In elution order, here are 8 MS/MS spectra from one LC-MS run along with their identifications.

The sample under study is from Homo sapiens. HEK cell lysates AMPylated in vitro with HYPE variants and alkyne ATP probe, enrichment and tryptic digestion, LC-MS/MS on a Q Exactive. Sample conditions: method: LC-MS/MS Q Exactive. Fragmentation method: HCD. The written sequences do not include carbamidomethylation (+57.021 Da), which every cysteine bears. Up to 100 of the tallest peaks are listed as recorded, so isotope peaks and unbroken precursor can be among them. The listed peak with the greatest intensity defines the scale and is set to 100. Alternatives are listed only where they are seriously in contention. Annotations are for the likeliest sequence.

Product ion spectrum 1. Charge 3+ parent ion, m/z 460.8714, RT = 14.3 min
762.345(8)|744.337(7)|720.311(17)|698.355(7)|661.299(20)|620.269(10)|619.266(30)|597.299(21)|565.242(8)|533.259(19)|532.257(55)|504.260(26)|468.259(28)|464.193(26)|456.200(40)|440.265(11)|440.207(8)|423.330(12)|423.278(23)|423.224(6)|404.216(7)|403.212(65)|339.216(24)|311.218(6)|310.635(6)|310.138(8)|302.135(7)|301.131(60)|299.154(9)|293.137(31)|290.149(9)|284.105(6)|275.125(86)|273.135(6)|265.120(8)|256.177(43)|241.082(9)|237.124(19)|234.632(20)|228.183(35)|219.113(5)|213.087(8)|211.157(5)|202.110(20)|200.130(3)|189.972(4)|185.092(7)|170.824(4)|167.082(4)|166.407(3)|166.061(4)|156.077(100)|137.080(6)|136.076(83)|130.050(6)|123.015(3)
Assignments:
- 156.077: y1
- 275.125: y2-H2O
- 136.076: imm Y
- 403.212: b3
- 301.131: int YH
- 532.257: b4
- 256.177: b2
- 456.200: y3
- 228.183: a2
- 293.137: y2
- 619.266: y4
- 468.259: b4-CH4SO
- 504.260: a4
- 464.193: int YYH
- 339.216: b3-CH4SO
- 597.299: b5-CH4SO
- 202.110: b3^2
- 661.299: b5
- 237.124: int TY-CO
- 533.259: b4 iso1
- 720.311: y5
- 620.269: y4 iso1
- 310.138: y4^2
- 565.242: int TYYH
- 265.120: int TY
- 762.345: b6
- 744.337: b6-H2O
- 404.216: b3 iso1
- 302.135: int YH iso1
- 273.135: int YH-CO
- 137.080: imm Y iso1
Putative peptide: RVM(ox)EETYYHH
Match confidence: very high
Organism: Homo sapiens

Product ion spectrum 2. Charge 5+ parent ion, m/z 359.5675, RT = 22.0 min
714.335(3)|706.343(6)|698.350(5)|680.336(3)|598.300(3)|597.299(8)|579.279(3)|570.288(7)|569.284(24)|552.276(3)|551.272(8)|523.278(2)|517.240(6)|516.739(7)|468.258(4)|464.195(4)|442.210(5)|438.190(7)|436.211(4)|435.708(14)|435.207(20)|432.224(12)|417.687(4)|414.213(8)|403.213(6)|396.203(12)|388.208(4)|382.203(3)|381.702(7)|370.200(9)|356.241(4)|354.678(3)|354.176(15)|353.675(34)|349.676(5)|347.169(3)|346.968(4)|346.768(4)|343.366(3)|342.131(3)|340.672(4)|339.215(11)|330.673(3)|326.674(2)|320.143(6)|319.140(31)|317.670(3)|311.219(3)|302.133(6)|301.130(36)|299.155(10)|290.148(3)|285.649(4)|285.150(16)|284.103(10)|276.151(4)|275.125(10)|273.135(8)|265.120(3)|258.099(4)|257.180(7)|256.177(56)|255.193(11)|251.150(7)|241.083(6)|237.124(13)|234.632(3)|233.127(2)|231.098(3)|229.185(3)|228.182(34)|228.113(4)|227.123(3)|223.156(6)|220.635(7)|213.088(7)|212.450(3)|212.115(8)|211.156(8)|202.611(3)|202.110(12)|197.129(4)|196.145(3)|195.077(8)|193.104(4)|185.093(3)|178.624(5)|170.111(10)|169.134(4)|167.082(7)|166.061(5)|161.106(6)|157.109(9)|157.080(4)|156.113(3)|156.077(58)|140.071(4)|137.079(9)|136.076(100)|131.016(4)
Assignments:
- 136.076: imm Y
- 156.077: y1
- 256.177: b2
- 301.130: y2-H2O
- 228.182: a2
- 353.675: y5^2
- 319.140: y2
- 569.284: y4
- 435.207: y6^2
- 354.176: y5^2 iso1
- 435.708: y6^2 iso1
- 237.124: int TY-CO
- 432.224: y3
- 202.110: b3^2
- 339.215: b3-CH4SO
- 275.125: int HH
- 137.079: imm Y iso1
- 597.299: b5-CH4SO
- 551.272: y4-H2O
- 414.213: y3-H2O
- 251.150: int HI
- 257.180: b2 iso1
- 516.739: y7^2
- 213.088: int ET-H2O
- 570.288: y4 iso1
- 438.190: int YHH
- 320.143: y2 iso1
- 517.240: y7^2 iso1
- 403.213: b3
- 223.156: int HI-CO
- 302.133: y2-H2O iso1
- 706.343: y5
- 698.350: b6-CH4SO
- 388.208: int HHI
- 157.080: y1 iso1
- 346.968: precursor-CH4SO^5 iso1
- 346.768: precursor-CH4SO^5
- 468.258: b4-CH4SO
- 464.195: int YYH
- 436.211: y6^2 iso2
- 193.104: b3-H2O^2
- 347.169: precursor-CH4SO^5 iso2
- 229.185: a2 iso1
- 354.678: y5^2 iso2
- 231.098: int ET
- 552.276: y4-H2O iso1
- 598.300: b5-CH4SO iso1
- 265.120: int TY
- 202.611: b3^2 iso1
Putative peptide: RVM(ox)EETYYHHIYH
Match confidence: very high
Organism: Homo sapiens

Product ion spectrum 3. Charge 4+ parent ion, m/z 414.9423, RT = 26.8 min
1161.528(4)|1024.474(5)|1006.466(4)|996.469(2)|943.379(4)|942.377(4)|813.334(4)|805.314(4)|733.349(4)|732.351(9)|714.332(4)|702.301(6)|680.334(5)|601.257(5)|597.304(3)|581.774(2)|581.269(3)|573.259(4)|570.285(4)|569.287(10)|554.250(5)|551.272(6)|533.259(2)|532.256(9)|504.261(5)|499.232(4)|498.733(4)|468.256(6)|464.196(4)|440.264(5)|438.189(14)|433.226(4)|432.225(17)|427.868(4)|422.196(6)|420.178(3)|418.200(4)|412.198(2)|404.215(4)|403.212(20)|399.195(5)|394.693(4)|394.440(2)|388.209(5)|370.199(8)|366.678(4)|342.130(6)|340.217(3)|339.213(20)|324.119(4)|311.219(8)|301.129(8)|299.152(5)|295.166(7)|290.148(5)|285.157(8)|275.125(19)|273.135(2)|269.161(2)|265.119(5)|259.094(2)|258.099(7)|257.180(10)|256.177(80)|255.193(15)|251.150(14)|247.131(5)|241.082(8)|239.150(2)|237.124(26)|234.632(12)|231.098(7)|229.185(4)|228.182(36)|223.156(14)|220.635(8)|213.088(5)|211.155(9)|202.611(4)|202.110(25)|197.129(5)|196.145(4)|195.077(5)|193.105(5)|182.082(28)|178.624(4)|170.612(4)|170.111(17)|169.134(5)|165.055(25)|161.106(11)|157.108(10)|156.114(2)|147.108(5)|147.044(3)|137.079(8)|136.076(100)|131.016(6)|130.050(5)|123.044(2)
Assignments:
- 136.076: imm Y
- 256.177: b2
- 228.182: a2
- 182.082: y1
- 237.124: int TY-CO
- 202.110: b3^2
- 403.212: b3
- 339.213: b3-CH4SO
- 275.125: int HH
- 432.225: y3
- 251.150: int HI
- 438.189: int YHH
- 223.156: int HI-CO
- 569.287: y4
- 257.180: b2 iso1
- 532.256: b4
- 732.351: y5
- 241.082: int EE-H2O
- 137.079: imm Y iso1
- 301.129: int YH
- 295.166: y2
- 231.098: int ET
- 468.256: b4-CH4SO
- 551.272: y4-H2O
- 1024.474: b8-CH4SO
- 265.119: int TY
- 601.257: int YYHH
- 213.088: int ET-H2O
- 193.105: b3-H2O^2
- 554.250: y8-H2O^2
- 388.209: int HHI
- 247.131: int HH-CO
- 504.261: a4
- 404.215: b3 iso1
- 464.196: int YYH
- 229.185: a2 iso1
- 1161.528: b9-CH4SO
- 733.349: y5 iso1
- 498.733: y7^2
- 366.678: y5^2
- 202.611: b3^2 iso1
- 570.285: y4 iso1
- 499.232: y7^2 iso1
- 433.226: y3 iso1
- 340.217: b3-CH4SO iso1
- 597.304: b5-CH4SO
- 273.135: int YH-CO
- 533.259: b4 iso1
- 239.150: b2-NH3
- 996.469: y7
- 259.094: int EE
Putative peptide: RVM(ox)EETYYHHIY
Match confidence: very high
Organism: Homo sapiens

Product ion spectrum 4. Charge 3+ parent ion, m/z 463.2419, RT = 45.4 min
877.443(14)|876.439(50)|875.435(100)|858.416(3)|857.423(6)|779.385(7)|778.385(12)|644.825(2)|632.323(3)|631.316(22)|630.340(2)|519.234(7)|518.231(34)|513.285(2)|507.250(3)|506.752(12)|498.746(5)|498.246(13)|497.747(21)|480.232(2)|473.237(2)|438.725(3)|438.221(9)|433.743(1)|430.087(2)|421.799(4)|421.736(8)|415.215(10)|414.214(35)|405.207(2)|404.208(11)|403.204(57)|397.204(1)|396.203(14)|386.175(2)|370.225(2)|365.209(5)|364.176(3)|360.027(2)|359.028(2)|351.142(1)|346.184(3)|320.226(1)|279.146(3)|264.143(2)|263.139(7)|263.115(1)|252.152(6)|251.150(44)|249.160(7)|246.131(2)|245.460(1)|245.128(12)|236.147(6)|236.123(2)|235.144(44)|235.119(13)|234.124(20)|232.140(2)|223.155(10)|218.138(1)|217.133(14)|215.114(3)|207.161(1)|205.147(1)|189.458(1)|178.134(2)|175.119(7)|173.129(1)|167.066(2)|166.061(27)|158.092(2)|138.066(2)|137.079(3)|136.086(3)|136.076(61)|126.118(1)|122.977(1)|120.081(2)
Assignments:
- 875.435: y8
- 136.076: imm Y
- 403.204: y4
- 876.439: y8 iso1
- 251.150: int IH
- 235.144: a2
- 414.214: int YIH
- 518.231: y5
- 631.316: y6
- 497.747: y9-H2O^2
- 877.443: y8 iso2
- 235.119: int HP
- 498.246: y9-H2O^2 iso1
- 245.128: b2-H2O
- 506.752: y9^2
- 778.385: y7
- 404.208: y4 iso1
- 415.215: int YIH iso1
- 223.155: int IH-CO
- 438.221: y8^2
- 779.385: y7 iso1
- 263.139: b2
- 519.234: y5 iso1
- 175.119: y1
- 252.152: int IH iso1
- 236.147: a2 iso1
- 857.423: y8-H2O
- 498.746: y9-H2O^2 iso2
- 137.079: imm Y iso1
- 438.725: y8^2 iso1
- 858.416: y8-NH3
- 632.323: y6 iso1
- 346.184: y3
- 507.250: y9^2 iso1
- 215.114: y2-NH3
- 232.140: y2
- 513.285: b4
- 644.825: y11^2
- 473.237: int PFID
- 405.207: y4 iso2
- 158.092: y1-NH3
- 120.081: imm F
- 246.131: b2-H2O iso1
- 386.175: y4-NH3
- 236.123: int HP iso1
- 264.143: b2 iso1
Putative peptide: VYIHPFIDGNGR
Match confidence: very high
Organism: Homo sapiens

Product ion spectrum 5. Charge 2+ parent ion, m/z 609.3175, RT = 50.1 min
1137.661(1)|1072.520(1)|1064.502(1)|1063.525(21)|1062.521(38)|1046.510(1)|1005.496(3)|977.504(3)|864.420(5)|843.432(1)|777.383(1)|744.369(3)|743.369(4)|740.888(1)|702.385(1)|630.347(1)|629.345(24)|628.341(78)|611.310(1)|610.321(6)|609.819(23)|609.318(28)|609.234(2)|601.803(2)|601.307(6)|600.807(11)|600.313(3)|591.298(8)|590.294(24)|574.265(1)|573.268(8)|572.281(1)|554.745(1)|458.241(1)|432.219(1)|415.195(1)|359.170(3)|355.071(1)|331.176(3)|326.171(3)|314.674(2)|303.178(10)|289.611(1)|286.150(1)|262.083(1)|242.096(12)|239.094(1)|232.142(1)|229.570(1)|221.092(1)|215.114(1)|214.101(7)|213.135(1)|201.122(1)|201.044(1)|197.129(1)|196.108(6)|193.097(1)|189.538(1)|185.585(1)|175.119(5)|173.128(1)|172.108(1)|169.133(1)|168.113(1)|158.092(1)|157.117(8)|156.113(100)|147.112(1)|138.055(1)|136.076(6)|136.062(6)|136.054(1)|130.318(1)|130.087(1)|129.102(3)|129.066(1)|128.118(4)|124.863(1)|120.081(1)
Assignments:
- 628.341: y6
- 1062.521: y10
- 629.345: y6 iso1
- 1063.525: y10 iso1
- 303.178: y3
- 136.076: imm Y
- 175.119: y1
- 743.369: y7
- 326.171: int PVE
- 744.369: y7 iso1
- 1005.496: y9
- 314.674: y6^2
- 197.129: int PV
- 158.092: y1-NH3
- 193.097: int GY-CO
- 630.347: y6 iso2
- 611.310: y6-NH3
- 432.219: y4
- 221.092: int GY
- 232.142: y2
- 215.114: y2-NH3
- 169.133: int PV-CO
- 286.150: y3-NH3
- 415.195: y4-NH3
- 129.066: int AG
Putative peptide: (ac)-LGYVDPVEAGR
Match confidence: high
Organism: Homo sapiens

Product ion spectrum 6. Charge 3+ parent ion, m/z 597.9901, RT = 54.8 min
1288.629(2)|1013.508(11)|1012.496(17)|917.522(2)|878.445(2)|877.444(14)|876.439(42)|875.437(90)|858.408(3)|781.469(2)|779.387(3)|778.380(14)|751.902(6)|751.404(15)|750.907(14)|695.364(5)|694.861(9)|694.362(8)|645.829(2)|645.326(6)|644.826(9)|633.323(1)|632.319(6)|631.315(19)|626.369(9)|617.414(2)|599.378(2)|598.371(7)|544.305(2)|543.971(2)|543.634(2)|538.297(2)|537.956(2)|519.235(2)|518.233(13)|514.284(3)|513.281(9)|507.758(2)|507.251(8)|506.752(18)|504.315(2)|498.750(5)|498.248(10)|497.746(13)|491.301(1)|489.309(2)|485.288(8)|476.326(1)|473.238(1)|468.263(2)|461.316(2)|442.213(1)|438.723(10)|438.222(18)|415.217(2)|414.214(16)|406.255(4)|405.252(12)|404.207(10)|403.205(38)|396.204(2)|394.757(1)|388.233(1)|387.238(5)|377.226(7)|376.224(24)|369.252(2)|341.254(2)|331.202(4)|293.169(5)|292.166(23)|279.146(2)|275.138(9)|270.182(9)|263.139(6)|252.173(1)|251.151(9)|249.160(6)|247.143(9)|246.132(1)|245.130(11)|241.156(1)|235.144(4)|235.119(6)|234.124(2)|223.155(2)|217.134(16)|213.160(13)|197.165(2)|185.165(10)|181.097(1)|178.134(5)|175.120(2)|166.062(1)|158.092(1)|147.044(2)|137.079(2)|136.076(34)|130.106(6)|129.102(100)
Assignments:
- 875.437: y8
- 876.439: y8 iso1
- 403.205: y4
- 136.076: imm Y
- 376.224: int LVY
- 292.166: b2
- 631.315: y6
- 506.752: y9^2
- 438.222: y8^2
- 1012.496: y9
- 217.134: int PF-CO
- 414.214: int YIH
- 751.404: y13^2 iso1
- 778.380: y7
- 750.907: y13^2
- 877.444: y8 iso2
- 518.233: y5
- 213.160: int LV
- 497.746: y9-H2O^2
- 405.252: b3
- 1013.508: y9 iso1
- 245.130: int PF
- 498.248: y9-H2O^2 iso1
- 404.207: y4 iso1
- 185.165: int LV-CO
- 438.723: y8^2 iso1
- 275.138: b2-NH3
- 644.826: y11^2
- 251.151: int IH
- 694.861: y12^2 iso1
- 513.281: int VYIH
- 507.251: y9^2 iso1
- 694.362: y12^2
- 377.226: int LVY iso1
- 751.902: y13^2 iso2
- 235.119: int HP
- 632.319: y6 iso1
- 645.326: y11^2 iso1
- 263.139: int VY
- 695.364: y12^2 iso2
- 387.238: b3-H2O
- 498.750: y9-H2O^2 iso2
- 293.169: b2 iso1
- 406.255: b3 iso1
- 235.144: int VY-CO
- 779.387: y7 iso1
- 858.408: y8-NH3
- 514.284: int VYIH iso1
- 543.971: y14^3 iso1
- 519.235: y5 iso1
- 917.522: b7
- 504.315: b4
- 223.155: int IH-CO
- 341.254: int KLV
- 543.634: y14^3
- 645.829: y11^2 iso2
- 137.079: imm Y iso1
- 175.120: y1
- 544.305: y14^3 iso2
- 878.445: y8 iso3
- 415.217: int YIH iso1
- 489.309: int LVYI
- 158.092: y1-NH3
- 633.323: y6 iso2
- 476.326: a4
- 473.238: int PFID
- 246.132: int PF iso1
Putative peptide: YKLVYIHPFIDGNGR
Match confidence: very high
Organism: Homo sapiens

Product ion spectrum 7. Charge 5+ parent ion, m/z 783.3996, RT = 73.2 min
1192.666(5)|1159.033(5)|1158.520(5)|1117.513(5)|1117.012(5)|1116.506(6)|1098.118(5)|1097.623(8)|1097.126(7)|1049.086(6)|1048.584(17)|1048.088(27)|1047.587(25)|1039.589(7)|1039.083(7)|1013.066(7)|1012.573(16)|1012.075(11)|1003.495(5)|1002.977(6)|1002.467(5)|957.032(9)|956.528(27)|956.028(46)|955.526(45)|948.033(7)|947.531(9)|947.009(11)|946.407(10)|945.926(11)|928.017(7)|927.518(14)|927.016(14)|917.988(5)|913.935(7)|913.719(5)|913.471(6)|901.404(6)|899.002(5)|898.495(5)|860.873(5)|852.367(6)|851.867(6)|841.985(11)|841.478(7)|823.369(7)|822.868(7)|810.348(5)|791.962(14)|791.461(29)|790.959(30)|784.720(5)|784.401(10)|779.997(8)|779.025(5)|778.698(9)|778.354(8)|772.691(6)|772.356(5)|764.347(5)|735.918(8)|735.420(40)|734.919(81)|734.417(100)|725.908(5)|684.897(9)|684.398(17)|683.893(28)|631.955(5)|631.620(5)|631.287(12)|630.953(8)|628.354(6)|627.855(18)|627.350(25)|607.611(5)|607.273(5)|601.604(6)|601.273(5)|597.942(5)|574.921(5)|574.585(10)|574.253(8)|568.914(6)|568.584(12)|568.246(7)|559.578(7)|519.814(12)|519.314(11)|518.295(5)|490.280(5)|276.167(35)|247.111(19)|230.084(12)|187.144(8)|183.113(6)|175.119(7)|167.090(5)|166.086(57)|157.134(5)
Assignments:
- 734.417: y12^2
- 734.919: y12^2 iso1
- 735.420: y12^2 iso2
- 276.167: y2
- 790.959: y13^2
- 791.461: y13^2 iso1
- 683.893: y11^2
- 627.350: y10^2
- 627.855: y10^2 iso1
- 684.398: y11^2 iso1
- 927.518: y16^2 iso1
- 791.962: y13^2 iso2
- 927.016: y16^2
- 519.814: y8^2 iso1
- 841.985: y14^2 iso1
- 519.314: y8^2
- 684.897: y11^2 iso2
- 778.354: b19^3
- 735.918: y12^2 iso3
- 779.997: precursor-NH3^5
- 1039.083: y18-H2O^2
- 928.017: y16^2 iso2
- 1039.589: y18-H2O^2 iso1
- 841.478: y14^2
- 175.119: y1
- 628.354: y10^2 iso2
- 1116.506: b18^2
- 899.002: y15^2 iso1
- 518.295: y4
- 1117.012: b18^2 iso1
- 1158.520: b19-NH3^2
- 898.495: y15^2
- 1117.513: b18^2 iso2
- 725.908: y12-NH3^2
Putative peptide: (carb)-MEETYYHHIYHTVAIEGNTLTLSEIRHILETR
Match confidence: high
Organism: Homo sapiens

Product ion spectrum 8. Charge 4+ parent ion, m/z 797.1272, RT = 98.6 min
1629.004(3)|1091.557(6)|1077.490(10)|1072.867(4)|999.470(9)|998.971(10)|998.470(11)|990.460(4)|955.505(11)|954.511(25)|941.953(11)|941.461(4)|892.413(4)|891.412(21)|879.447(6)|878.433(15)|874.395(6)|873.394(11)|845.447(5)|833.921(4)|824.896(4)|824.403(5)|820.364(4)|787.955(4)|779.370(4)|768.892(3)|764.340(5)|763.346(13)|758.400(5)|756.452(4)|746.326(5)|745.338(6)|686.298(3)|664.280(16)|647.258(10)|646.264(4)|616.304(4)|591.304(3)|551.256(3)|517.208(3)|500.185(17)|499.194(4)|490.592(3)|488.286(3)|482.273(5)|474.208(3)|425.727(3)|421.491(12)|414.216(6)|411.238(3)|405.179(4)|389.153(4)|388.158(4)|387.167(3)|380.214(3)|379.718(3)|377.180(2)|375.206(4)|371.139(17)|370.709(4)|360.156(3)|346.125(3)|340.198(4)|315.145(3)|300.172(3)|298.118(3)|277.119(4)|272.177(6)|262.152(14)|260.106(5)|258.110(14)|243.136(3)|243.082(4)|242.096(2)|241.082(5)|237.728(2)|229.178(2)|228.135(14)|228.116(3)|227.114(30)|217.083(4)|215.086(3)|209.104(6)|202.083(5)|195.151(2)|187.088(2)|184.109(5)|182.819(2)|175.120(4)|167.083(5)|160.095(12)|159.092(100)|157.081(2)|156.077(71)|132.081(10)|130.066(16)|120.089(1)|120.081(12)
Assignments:
- 159.092: imm W
- 156.077: y1
- 227.114: y2
- 954.511: y9
- 891.412: b7
- 371.139: b3-NH3
- 500.185: b4-NH3
- 664.280: b5
- 228.135: int VQ
- 258.110: int QE
- 763.346: b6
- 160.095: imm W iso1
- 120.081: imm F
- 873.394: b7-H2O
- 998.470: y18^2
- 998.971: y18^2 iso1
- 647.258: b5-NH3
- 1077.490: b8
- 999.470: y18^2 iso2
- 209.104: y2-H2O
- 745.338: b6-H2O
- 1091.557: y10
- 414.216: int VQW
- 272.177: int WL-CO
- 874.395: b7-H2O iso1
- 824.403: y15-H2O^2
- 202.083: int NS
- 260.106: b2
- 746.326: b6-NH3
- 758.400: y7
- 482.273: y5
- 405.179: int QEF
- 646.264: b5-H2O
- 389.153: int MQE
- 375.206: int FVQ
- 340.198: y3
- 941.461: y17^2
- 388.158: b3
- 243.082: b2-NH3
- 499.194: b4-H2O
- 277.119: int EF
- 217.083: int SE
- 892.413: b7 iso1
- 300.172: int WL
- 768.892: y14^2
- 346.125: int SEE
- 387.167: int QEF-H2O
- 315.145: int QW
- 517.208: b4
- 411.238: y4
- 228.116: y2 iso1
- 157.081: y1 iso1
- 242.096: b2-H2O
Putative peptide: QMQEFVQWLNSEEAM(ox)NLHPVEFAALAH
Match confidence: very high
Organism: Homo sapiens